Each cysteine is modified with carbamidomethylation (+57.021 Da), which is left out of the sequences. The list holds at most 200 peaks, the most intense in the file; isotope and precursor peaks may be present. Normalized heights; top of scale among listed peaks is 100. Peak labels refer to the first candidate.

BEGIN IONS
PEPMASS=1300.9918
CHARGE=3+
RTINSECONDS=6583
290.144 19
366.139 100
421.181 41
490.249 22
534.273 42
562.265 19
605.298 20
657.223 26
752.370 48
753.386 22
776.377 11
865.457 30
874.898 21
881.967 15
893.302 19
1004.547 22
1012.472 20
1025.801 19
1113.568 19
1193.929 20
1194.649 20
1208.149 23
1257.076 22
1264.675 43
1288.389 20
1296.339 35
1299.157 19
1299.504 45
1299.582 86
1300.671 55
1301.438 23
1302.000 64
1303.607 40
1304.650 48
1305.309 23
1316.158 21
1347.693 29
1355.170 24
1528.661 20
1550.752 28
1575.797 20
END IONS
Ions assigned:
752.370: y6
1264.675: y11
534.273: y4
421.181: y3
865.457: y7
605.298: y5
290.144: y2
Best candidate: APLDVIAFASLSLGMIYVGSCNEEVAQSIIFALMDR
Assignment confidence: 0.60

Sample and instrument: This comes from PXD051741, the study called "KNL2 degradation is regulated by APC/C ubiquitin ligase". Sample species: Arabidopsis thaliana. The sample: extract: IgG bead affinity purification, in-gel tryptic digest. Protein cleavage by trypsin. For these measurements the instrument was maXis.